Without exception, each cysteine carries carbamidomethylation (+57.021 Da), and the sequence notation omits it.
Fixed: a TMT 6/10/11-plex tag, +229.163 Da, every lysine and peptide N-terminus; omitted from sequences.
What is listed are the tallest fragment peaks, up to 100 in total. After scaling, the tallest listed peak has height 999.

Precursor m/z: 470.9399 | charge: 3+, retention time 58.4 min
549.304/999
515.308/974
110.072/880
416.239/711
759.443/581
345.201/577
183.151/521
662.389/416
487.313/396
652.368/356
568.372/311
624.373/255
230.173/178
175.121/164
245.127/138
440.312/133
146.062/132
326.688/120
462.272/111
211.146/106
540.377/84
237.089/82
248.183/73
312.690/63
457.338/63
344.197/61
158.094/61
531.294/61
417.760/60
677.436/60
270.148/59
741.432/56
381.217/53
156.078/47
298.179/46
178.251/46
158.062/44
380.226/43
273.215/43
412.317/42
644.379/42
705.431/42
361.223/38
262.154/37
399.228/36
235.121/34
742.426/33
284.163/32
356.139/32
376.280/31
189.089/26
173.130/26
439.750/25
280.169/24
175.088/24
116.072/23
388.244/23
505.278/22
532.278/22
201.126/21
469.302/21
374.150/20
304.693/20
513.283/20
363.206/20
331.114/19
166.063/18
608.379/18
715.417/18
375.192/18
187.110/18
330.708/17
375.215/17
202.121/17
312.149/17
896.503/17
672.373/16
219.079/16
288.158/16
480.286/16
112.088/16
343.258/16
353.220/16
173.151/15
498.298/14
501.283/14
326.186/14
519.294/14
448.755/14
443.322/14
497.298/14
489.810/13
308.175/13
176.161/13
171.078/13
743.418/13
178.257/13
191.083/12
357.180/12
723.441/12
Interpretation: N(deam)AVHPISTVSR (99%)
Mods: deamidation on N1
Elemental formula: C58[13C]4H104N17[15N]O19
Share of listed intensity explained: 80%
Bonds covered: 10 of 10
Taxon: Desulfitobacterium hafniense
Measured neutral mass: 1409.798 Da
Order not shown by the fragments: none
Fragment annotation: 110.07: immonium H | 112.09: immonium R-NH3 | 158.09: y1-NH3 | 171.08: ST-H2O internal | 173.13: IS-CO internal | 175.12: y1 | 183.15: PI-CO internal | 187.11: VS internal | 189.09: ST internal | 201.13: IS internal | 211.15: PI internal | 230.17: intact tag | 235.12: HP internal | 245.13: y2-NH3 | 262.15: y2 | 270.15: STV-H2O internal | 280.17: PIS-H2O internal | 288.16: STV internal | 298.18: PIS internal | 308.18: AVH internal | 326.69: b4 2+ | 344.20: y3-NH3 | 345.20: b1 | 361.22: y3 | 375.19: STVS internal | 375.22: b5 2+ | 380.23: y7 2+ | 388.24: a2 | 399.23: PIST internal | 416.24: b2 | 439.75: y8-H2O 2+ | 448.76: y8 2+ | 462.27: y4 | 487.31: a3 | 497.30: b3-H2O | 498.30: PISTV internal | 515.31: b3 | 531.29: y5-H2O | 532.28: y5-NH3 | 549.30: y5 | 624.37: a4 | 644.38: y6-H2O | 652.37: b4 | 662.39: y6 | 741.43: y7-H2O | 759.44: y7 | 896.50: y8

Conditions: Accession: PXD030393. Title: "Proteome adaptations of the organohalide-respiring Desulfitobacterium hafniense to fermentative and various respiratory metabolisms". Sample: Desulfitobacterium hafniense DCB-2. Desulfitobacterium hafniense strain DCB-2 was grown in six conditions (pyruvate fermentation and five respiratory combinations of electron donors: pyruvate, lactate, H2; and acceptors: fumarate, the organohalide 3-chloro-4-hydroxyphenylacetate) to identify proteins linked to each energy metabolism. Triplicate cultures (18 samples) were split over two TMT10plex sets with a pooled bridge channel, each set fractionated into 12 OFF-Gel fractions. Sample conditions: strain: DCB-2; material: cells; extract: OFF-Gel peptide fraction; fraction: 10. Proteins were subjected to digestion with trypsin. The fragmentation method was HCD, and the measurements were made on Orbitrap Fusion Lumos.